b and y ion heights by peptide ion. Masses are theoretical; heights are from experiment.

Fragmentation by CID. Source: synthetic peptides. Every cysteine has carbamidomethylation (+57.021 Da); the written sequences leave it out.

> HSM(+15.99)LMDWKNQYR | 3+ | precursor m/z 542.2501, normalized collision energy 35
1) 225.098(2) <b2>
2) 290.646(3) <y4^2+>
3) 338.182(3) <y2>
4) 354.693(6) <y5^2+>
5) 447.733(100) <y6^2+>
6) 466.241(4) <y3>
7) 485.218(4) <b4>
8) 505.246(2) <y7^2+>
9) 523.233(2) <b8^2+>
10) 580.284(33) <y4>
11) 616.258(3) <b5>
12) 627.308(2) <y9^2+>
13) 700.826(7) <y10^2+>
14) 708.379(5) <y5>
15) 731.285(52) <b6>
16) 744.342(18) <y11^2+>
17) 894.458(1) <y6>
18) 917.364(6) <b7>

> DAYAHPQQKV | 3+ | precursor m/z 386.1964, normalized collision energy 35
1) 187.071(13) <b2>
2) 300.179(3) <y5^2+>
3) 350.135(4) <b3>
4) 368.709(4) <y6^2+>
5) 374.240(11) <y3>
6) 404.227(55) <y7^2+>
7) 485.759(100) <y8^2+>
8) 520.251(1) <b9^2+>
9) 521.277(3) <y9^2+>
10) 599.351(2) <y5>

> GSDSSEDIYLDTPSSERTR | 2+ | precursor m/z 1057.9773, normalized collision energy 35
1) 432.268(7) <y3>
2) 563.194(1) <b6>
3) 581.297(2) <y10^2+>
4) 662.828(4) <y11^2+>
5) 678.221(5) <b7>
6) 719.370(68) <y12^2+>
7) 735.374(4) <y6>
8) 776.884(20) <y13^2+>
9) 791.305(11) <b8>
10) 832.427(7) <y7>
11) 841.405(1) <y14^2+>
12) 884.921(4) <y15^2+>
13) 920.398(4) <b17^2+>
14) 928.437(72) <y16^2+>
15) 933.475(100) <y8>
16) 954.369(7) <b9>
17) 1029.467(2) <y18^2+>
18) 1067.453(2) <b10>
19) 1161.586(2) <y10>
20) 1182.480(20) <b11>
21) 1283.527(2) <b12>
22) 1324.649(2) <y11>
23) 1437.733(4) <y12>

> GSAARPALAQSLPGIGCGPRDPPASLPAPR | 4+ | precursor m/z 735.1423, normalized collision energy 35
1) 440.262(1) <y4>
2) 453.264(2) <y9^2+>
3) 462.257(2) <b10^2+>
4) 497.589(1) <y14^3+>
5) 505.773(5) <b11^2+>
6) 553.346(27) <y5>
7) 554.291(5) <y16^3+>
8) 562.315(33) <b12^2+>
9) 605.649(28) <y18^3+>
10) 611.326(2) <b7>
11) 637.354(1) <y12^2+>
12) 643.344(2) <y19^3+>
13) 695.894(4) <b15^2+>
14) 710.701(2) <b22^3+>
15) 715.041(2) <y21^3+>
16) 724.410(2) <b8>
17) 774.391(4) <y15^2+>
18) 795.447(2) <b9>
19) 830.933(2) <y16^2+>
20) 832.930(2) <b18^2+>
21) 859.444(3) <y17^2+>
22) 889.466(1) <b28^3+>
23) 905.520(2) <y9>
24) 907.970(100) <y18^2+>
25) 964.512(3) <y19^2+>
26) 1008.028(3) <y20^2+>
27) 1010.538(1) <b11>
28) 1123.622(5) <b12>

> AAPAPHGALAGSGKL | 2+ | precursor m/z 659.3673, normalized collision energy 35
1) 240.134(2) <b3>
2) 311.171(2) <b4>
3) 461.272(8) <y5>
4) 504.285(21) <y11^2+>
5) 532.309(4) <y6>
6) 539.804(1) <y12^2+>
7) 545.283(1) <b6>
8) 588.330(100) <y13^2+>
9) 593.820(2) <b14^2+>
10) 602.305(2) <b7>
11) 623.849(4) <y14^2+>
12) 645.393(2) <y7>
13) 716.430(1) <y8>
14) 773.452(5) <y9>
15) 786.426(2) <b9>
16) 857.463(3) <b10>
17) 910.510(2) <y10>
18) 914.484(1) <b11>
19) 1001.516(2) <b12>
20) 1007.563(19) <y11>
21) 1058.538(2) <b13>
22) 1078.600(2) <y12>
23) 1175.653(2) <y13>

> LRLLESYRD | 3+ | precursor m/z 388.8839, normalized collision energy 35
1) 134.045(3) <y1>
2) 135.600(3) <b2^2+>
3) 227.108(8) <y3^2+>
4) 248.684(16) <b4^2+>
5) 270.192(49) <b2>
6) 290.146(22) <y2>
7) 313.205(99) <b5^2+>
8) 335.146(11) <y5^2+>
9) 356.721(22) <b6^2+>
10) 383.277(100) <b3>
11) 438.253(4) <b7^2+>
12) 448.230(4) <y7^2+>
13) 453.209(29) <y3>
14) 496.361(43) <b4>
15) 516.303(11) <b8^2+>
16) 526.280(8) <y8^2+>
17) 540.241(95) <y4>
18) 625.403(21) <b5>
19) 669.284(12) <y5>
20) 712.435(1) <b6>

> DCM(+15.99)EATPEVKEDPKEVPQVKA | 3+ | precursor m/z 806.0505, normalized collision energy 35
1) 276.065(5) <b2>
2) 317.218(3) <y3>
3) 385.724(3) <y7^2+>
4) 423.100(5) <b3>
5) 449.771(5) <y8^2+>
6) 498.298(100) <y9^2+>
7) 542.330(22) <y5>
8) 552.143(9) <b4>
9) 555.811(2) <y10^2+>
10) 620.333(2) <y11^2+>
11) 623.180(8) <b5>
12) 641.398(9) <y6>
13) 653.768(2) <b11^2+>
14) 684.380(9) <y12^2+>
15) 711.282(3) <b12^2+>
16) 724.228(16) <b6>
17) 733.914(12) <y13^2+>
18) 770.441(19) <y7>
19) 846.962(70) <y15^2+>
20) 888.377(9) <b15^2+>
21) 897.486(53) <y16^2+>
22) 898.536(16) <y8>
23) 933.004(44) <y17^2+>
24) 937.911(4) <b16^2+>
25) 950.323(2) <b8>
26) 986.437(1) <b17^2+>
27) 995.588(27) <y9>
28) 997.526(35) <y18^2+>
29) 1049.391(4) <b9>
30) 1050.467(11) <b18^2+>
31) 1071.043(29) <y19^2+>
32) 1100.001(27) <b19^2+>
33) 1110.615(2) <y10>
34) 1151.059(4) <y20^2+>
35) 1239.658(2) <y11>
36) 1306.529(4) <b11>
37) 1421.556(58) <b12>

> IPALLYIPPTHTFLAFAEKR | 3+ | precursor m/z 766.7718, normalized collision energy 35
1) 282.181(10) <b3>
2) 303.214(4) <y2>
3) 395.265(14) <b4>
4) 503.294(2) <y4>
5) 508.349(10) <b5>
6) 650.362(3) <y5>
7) 659.382(1) <b12^2+>
8) 671.413(20) <b6>
9) 709.383(3) <y12^2+>
10) 721.399(3) <y6>
11) 732.916(2) <b13^2+>
12) 757.909(100) <y13^2+>
13) 784.497(12) <b7>
14) 814.451(29) <y14^2+>
15) 834.483(2) <y7>
16) 895.983(63) <y15^2+>
17) 898.511(2) <b16^2+>
18) 952.525(32) <y16^2+>
19) 981.552(3) <y8>
20) 998.551(4) <b18^2+>
21) 1009.067(10) <y17^2+>
22) 1044.586(10) <y18^2+>
23) 1082.599(2) <y9>
24) 1514.811(1) <y13>

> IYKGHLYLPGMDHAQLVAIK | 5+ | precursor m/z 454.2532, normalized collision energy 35
1) 147.113(1) <y1>
2) 331.234(29) <y3>
3) 332.194(6) <y9^3+>
4) 362.543(1) <b9^3+>
5) 375.874(2) <y10^3+>
6) 425.230(3) <b11^3+>
7) 427.232(8) <y12^3+>
8) 430.302(5) <y4>
9) 438.242(2) <b7^2+>
10) 494.784(19) <b8^2+>
11) 497.788(7) <y9^2+>
12) 563.308(6) <y10^2+>
13) 571.821(7) <b10^2+>
14) 575.624(41) <b15^3+>
15) 591.819(5) <y11^2+>
16) 602.663(9) <y16^3+>
17) 613.319(100) <b16^3+>
18) 640.345(3) <y12^2+>
19) 646.342(3) <b17^3+>

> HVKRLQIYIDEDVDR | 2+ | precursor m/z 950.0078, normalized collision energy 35
1) 389.214(32) <y3>
2) 504.241(15) <y4>
3) 521.331(3) <b4>
4) 576.356(2) <b9^2+>
5) 633.284(65) <y5>
6) 634.415(25) <b5>
7) 748.311(5) <y6>
8) 755.904(7) <b12^2+>
9) 762.473(6) <b6>
10) 767.897(6) <y12^2+>
11) 805.438(3) <b13^2+>
12) 831.944(3) <y13^2+>
13) 861.395(5) <y7>
14) 862.952(9) <b14^2+>
15) 875.557(7) <b7>
16) 1024.458(8) <y8>
17) 1038.621(4) <b8>
18) 1137.542(5) <y9>
19) 1151.705(6) <b9>
20) 1265.601(3) <y10>
21) 1266.732(100) <b10>
22) 1378.685(10) <y11>
23) 1395.774(11) <b11>
24) 1510.801(41) <b12>
25) 1609.870(2) <b13>
26) 1724.897(39) <b14>

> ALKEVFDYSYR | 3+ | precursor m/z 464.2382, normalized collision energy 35
1) 157.115(16) <b3^2+>
2) 175.119(2) <y1>
3) 185.128(18) <b2>
4) 213.111(2) <y3^2+>
5) 271.171(1) <b5^2+>
6) 294.642(35) <y4^2+>
7) 313.223(2) <b3>
8) 338.182(28) <y2>
9) 344.705(25) <b6^2+>
10) 352.156(24) <y5^2+>
11) 402.219(78) <b7^2+>
12) 425.214(99) <y3>
13) 442.266(2) <b4>
14) 475.224(3) <y7^2+>
15) 483.750(21) <b8^2+>
16) 527.266(7) <b9^2+>
17) 539.746(2) <y8^2+>
18) 541.334(28) <b5>
19) 588.278(57) <y4>
20) 603.793(100) <y9^2+>
21) 660.335(10) <y10^2+>
22) 688.403(24) <b6>
23) 703.305(51) <y5>
24) 803.430(29) <b7>
25) 850.373(1) <y6>
26) 966.493(1) <b8>

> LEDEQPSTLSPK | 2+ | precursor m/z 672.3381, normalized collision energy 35
1) 243.134(7) <b2>
2) 244.166(5) <y2>
3) 331.198(12) <y3>
4) 358.161(6) <b3>
5) 429.240(5) <y8^2+>
6) 444.282(2) <y4>
7) 487.203(9) <b4>
8) 545.329(3) <y5>
9) 551.275(3) <y10^2+>
10) 615.262(41) <b5>
11) 632.361(3) <y6>
12) 712.315(2) <b6>
13) 729.414(100) <y7>
14) 857.473(17) <y8>
15) 900.395(2) <b8>
16) 986.515(7) <y9>
17) 1013.479(10) <b9>
18) 1100.511(6) <b10>
19) 1101.542(31) <y10>